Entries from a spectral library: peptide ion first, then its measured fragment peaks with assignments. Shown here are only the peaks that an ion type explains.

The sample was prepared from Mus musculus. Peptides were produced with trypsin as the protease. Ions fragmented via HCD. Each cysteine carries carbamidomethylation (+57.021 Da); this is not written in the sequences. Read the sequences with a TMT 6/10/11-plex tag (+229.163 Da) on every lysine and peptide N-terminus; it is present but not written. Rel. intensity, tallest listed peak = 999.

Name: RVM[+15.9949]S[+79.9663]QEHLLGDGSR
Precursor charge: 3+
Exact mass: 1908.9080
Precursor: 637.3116
• 101.072, 56 [Q immonium]
• 110.072, 999 [H immonium]
• 112.088, 88 [R-NH3 immonium]
• 158.093, 112 [y1-NH3]
• 175.120, 335 [y1]
• 230.171, 78 [tag ion]
• 251.151, 66 [int HL]
• 301.164, 59 [y3-H2O]
• 302.148, 82 [y3-NH3]
• 319.173, 910 [y3]
• 386.272, 90 [b1]
• 427.729, 71 [y8²⁺]
• 457.346, 114 [a2]
• 468.315, 62 [b2-NH3]
• 479.752, 90 [b6-H3PO4²⁺]
• 491.223, 386 [y5]
• 493.279, 72 [int EHLL]
• 548.284, 347 [b7-H3PO4²⁺]
• 604.306, 774 [y6]
• 604.648, 69 [precursor-H3PO4³⁺]
• 717.389, 468 [y7]
• 854.449, 272 [y8]
Est. probability: 0.99

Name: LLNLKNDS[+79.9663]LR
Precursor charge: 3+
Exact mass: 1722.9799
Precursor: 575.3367
• 112.088, 73 [R-NH3 immonium]
• 158.093, 58 [y1-NH3]
• 175.119, 247 [y1]
• 228.135, 13 [int LN]
• 230.171, 377 [tag ion]
• 288.204, 105 [y2]
• 315.260, 80 [a1]
• 343.255, 156 [b1]
• 357.225, 66 [y3-H3PO4]
• 428.345, 13 [a2]
• 456.339, 91 [b2]
• 472.253, 16 [y4-H3PO4]
• 472.282, 13 [y6-H3PO4²⁺]
• 520.866, 136 [b5²⁺]
• 528.823, 39 [y7-H3PO4²⁺]
• 542.677, 999 [precursor-H3PO4³⁺]
• 570.383, 106 [b3]
• 577.888, 83 [b6²⁺]
• 585.845, 38 [y8-H3PO4²⁺]
• 586.296, 17 [y5-H3PO4]
• 635.402, 120 [b7²⁺]
• 642.386, 124 [y9-H3PO4²⁺]
• 669.913, 100 [b8-H3PO4²⁺]
• 683.474, 26 [b4]
Est. probability: 0.99

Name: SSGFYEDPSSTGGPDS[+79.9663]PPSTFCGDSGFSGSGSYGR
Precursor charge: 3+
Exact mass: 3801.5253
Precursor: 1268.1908
• 112.088, 46 [R-NH3 immonium]
• 120.081, 121 [F immonium]
• 136.076, 143 [Y immonium]
• 155.082, 48 [int GP]
• 158.093, 73 [y1-NH3]
• 167.082, 233 [int PS-H2O]
• 175.120, 166 [y1]
• 185.093, 111 [int PS]
• 213.087, 78 [int DP]
• 215.115, 52 [y2-NH3]
• 230.171, 236 [tag ion]
• 232.141, 174 [y2]
• 264.135, 156 [int PPS-H2O]
• 282.145, 50 [int PPS]
• 289.208, 63 [a1]
• 317.204, 137 [b1]
• 333.087, 52 [int CGD]
• 378.178, 68 [y3-NH3]
• 395.205, 83 [y3]
• 404.235, 108 [b2]
• 461.257, 170 [b3]
• 465.212, 54 [y4-NH3]
• 482.237, 65 [y4]
• 539.258, 126 [y5]
• 580.331, 185 [a4]
• 608.325, 364 [b4]
• 626.292, 83 [y6]
• 683.313, 160 [y7]
• 770.344, 242 [y8]
• 872.434, 65 [a6]
• 900.433, 243 [b6]
• 917.410, 54 [y9]
• 961.904, 71 [y19²⁺]
• 974.438, 111 [y10]
• 997.447, 57 [b7-H2O]
• 1015.460, 999 [b7]
• 1061.466, 344 [y11]
• 1176.496, 78 [y12]
• 1199.540, 72 [b9]
• 1233.516, 151 [y13]
• 1286.572, 51 [b10]
• 1393.552, 130 [y14]
• 1394.551, 136 [y28²⁺]
• 1501.657, 67 [b13]
• 1540.614, 108 [y15]
• 1728.693, 57 [y17]
• 1825.741, 60 [y18]
Est. probability: 0.95